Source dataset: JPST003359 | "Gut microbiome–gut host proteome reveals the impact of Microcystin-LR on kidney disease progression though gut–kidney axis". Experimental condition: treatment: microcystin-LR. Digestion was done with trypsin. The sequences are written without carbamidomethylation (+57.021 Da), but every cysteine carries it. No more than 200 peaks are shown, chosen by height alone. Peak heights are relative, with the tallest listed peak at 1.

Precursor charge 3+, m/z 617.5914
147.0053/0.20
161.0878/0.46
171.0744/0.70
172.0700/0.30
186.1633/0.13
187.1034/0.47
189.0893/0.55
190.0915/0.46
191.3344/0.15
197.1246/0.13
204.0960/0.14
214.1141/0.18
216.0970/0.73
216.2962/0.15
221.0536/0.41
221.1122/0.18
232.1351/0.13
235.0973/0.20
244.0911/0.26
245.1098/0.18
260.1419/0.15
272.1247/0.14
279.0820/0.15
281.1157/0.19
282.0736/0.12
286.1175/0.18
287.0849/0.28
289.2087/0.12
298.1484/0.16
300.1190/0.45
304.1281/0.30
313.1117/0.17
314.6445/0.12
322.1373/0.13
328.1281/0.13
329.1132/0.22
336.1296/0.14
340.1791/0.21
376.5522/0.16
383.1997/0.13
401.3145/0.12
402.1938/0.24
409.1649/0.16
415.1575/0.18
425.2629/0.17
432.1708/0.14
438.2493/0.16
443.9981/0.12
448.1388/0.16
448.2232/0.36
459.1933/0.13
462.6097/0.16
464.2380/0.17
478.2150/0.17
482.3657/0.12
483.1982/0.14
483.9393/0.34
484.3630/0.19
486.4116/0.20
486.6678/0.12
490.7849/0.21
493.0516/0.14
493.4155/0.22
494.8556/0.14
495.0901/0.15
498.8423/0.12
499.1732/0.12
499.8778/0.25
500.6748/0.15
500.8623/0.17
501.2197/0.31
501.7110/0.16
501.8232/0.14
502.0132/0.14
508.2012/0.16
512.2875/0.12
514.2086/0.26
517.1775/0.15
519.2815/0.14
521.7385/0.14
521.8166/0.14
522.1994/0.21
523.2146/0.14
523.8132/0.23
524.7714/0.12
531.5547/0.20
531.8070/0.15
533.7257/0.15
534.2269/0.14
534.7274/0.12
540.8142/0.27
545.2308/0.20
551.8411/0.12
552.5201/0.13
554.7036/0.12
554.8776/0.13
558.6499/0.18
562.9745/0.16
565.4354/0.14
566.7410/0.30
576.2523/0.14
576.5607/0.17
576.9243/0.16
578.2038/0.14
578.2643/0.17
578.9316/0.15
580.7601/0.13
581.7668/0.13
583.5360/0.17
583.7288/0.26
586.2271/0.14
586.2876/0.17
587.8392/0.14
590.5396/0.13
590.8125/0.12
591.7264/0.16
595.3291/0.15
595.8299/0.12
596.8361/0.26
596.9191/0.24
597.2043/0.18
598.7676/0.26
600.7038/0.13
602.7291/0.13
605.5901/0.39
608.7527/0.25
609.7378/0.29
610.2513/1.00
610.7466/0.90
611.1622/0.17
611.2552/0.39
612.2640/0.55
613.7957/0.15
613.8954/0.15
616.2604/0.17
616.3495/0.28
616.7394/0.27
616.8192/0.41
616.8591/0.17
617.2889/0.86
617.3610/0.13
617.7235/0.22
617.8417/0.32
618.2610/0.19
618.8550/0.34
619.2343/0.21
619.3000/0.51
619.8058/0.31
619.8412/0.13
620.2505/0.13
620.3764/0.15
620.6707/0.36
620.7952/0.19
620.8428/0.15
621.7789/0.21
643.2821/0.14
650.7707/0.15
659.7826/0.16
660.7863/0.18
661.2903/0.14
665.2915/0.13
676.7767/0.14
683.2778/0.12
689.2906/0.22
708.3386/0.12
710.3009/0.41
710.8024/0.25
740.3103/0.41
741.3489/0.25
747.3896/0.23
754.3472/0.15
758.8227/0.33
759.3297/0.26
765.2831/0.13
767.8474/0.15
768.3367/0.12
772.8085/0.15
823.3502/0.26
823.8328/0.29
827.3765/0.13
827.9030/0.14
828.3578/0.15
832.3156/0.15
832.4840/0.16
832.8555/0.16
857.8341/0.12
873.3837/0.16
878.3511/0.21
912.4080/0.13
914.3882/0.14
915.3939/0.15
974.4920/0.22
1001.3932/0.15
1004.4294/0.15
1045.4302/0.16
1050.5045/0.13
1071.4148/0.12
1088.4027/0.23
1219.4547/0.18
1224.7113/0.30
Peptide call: STENTVSSEECDSHLR
Confidence in the match: 90%
Formula: C71H115N23O33S; Calculated mass: 1849.7748 Da; Matched intensity: 20%; Bonds covered: 8 of 15; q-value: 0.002; Observed mass: 1849.752 Da; Stretches of unproven order: S1-T2, E3-N4, E9-D12, H14-R16
Ion assignments:
  610.2513 y10++
  610.7466 y10++ 13C
  171.0744 b2-H2O+
  189.0893 b2+
  161.0878 a2+
  300.1190 b3-H2O+
  710.3009 y12++
  611.2552 y10++ 13C2
  758.8227 y13-NH3++
  566.7410 y9++
  759.3297 y13-NH3++ 13C
  823.3502 y14-NH3++
  514.2086 y8-H2O++
  710.8024 y12++ 13C
  402.1938 int. NTVS
  415.1575 b4-NH3+
  1219.4547 y10+
  425.2629 y3+
  659.7826 y11++
  873.3837 y15-H2O++
  1045.4302 y8+
  650.7707 y11-H2O++
  432.1708 b4+
  523.2146 y8++
  512.2875 y4+